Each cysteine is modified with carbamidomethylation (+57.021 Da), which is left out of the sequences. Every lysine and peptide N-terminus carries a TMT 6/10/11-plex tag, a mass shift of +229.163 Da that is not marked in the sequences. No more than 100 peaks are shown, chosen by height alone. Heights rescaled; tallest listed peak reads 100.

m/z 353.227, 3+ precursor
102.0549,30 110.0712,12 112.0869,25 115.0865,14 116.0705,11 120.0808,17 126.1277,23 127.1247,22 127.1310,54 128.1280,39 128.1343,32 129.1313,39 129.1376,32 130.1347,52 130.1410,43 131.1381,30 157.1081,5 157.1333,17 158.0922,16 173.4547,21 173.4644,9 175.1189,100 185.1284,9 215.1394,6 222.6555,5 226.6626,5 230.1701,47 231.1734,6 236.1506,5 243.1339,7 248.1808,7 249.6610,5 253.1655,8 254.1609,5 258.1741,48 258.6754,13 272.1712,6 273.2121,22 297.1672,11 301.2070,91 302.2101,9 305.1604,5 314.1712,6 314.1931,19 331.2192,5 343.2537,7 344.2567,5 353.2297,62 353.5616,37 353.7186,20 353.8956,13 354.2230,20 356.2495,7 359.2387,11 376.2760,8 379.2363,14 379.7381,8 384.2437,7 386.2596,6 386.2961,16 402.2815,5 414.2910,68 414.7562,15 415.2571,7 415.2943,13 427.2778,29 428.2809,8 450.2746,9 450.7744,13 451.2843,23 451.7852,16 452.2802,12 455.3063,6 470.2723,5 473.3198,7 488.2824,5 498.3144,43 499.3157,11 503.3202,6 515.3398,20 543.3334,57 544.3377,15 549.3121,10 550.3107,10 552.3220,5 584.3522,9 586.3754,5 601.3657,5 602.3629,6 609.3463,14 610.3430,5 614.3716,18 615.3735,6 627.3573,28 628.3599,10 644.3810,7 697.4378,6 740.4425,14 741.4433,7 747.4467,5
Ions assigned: 175.1189 y1 +R, 331.2192 y2 +R, 222.6555 y3 2+ +L, 515.3398 y4 +A, 258.1741 y4 2+, 644.3810 y5 +E, 379.2363 y6 2+ +L, 301.2070 b1 +A, 414.2910 b2 +L, 543.3334 b3 +E, 614.3716 b4 +A, 157.1081 y1-H2O, 158.0922 y1-NH3, 314.1931 y2-NH3, 427.2778 y3-NH3, 498.3144 y4-NH3, 249.6610 y4-NH3 2+, 627.3573 y5-NH3, 740.4425 y6-NH3, 273.2121 a1, 386.2961 a2, 586.3754 a4, 353.2297 prec 3+, 157.1333 int. AL-CO, 185.1284 int. AL, 215.1394 int. LE-CO, 243.1339 int. LE, 314.1712 int. LEA, 470.2723 int. EALR, 102.0549 E immonium, 112.0869 R-NH3 immonium, 230.1701 tag ion, 126.1277 reporter ion, 127.1247 reporter ion, 127.1310 reporter ion, 128.1280 reporter ion, 128.1343 reporter ion, 129.1313 reporter ion, 129.1376 reporter ion, 130.1347 reporter ion, 130.1410 reporter ion, 131.1381 reporter ion, 231.1734 tag ion isotope, 258.6754 y4 2+ isotope, 302.2101 b1 isotope, 353.5616 prec 3+ isotope, 353.8956 prec 3+ 2nd isotope, 379.7381 y6 2+ isotope, 415.2943 b2 isotope, 428.2809 y3-NH3 isotope, 499.3157 y4-NH3 isotope, 544.3377 b3 isotope, 615.3735 b4 isotope, 628.3599 y5-NH3 isotope, 741.4433 y6-NH3 isotope
Sequence: ALEALRR, 0.99
Modifications: only the fixed ones; Monoisotopic mass: 1056.6607 Da; Backbone bonds with an ion: 6 of 6; Species: Homo sapiens; Precursor neutral mass: 1056.659 Da

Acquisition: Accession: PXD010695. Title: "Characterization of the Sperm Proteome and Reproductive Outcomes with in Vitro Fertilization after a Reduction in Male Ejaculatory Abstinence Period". The specimen is from Homo sapiens. The study asks why semen from a short ejaculatory abstinence gives better sperm quality and IVF outcomes. Normal men gave a semen sample after 3–7 days of abstinence and a second one after 1–3 hours, and sperm proteomes and protein lysine modifications were compared between the two abstinence periods. Sample details: material: sperm from semen; clinical group: normal. The sample was digested using trypsin. Tandem mass spectra were obtained on Orbitrap Fusion by means of HCD fragmentation.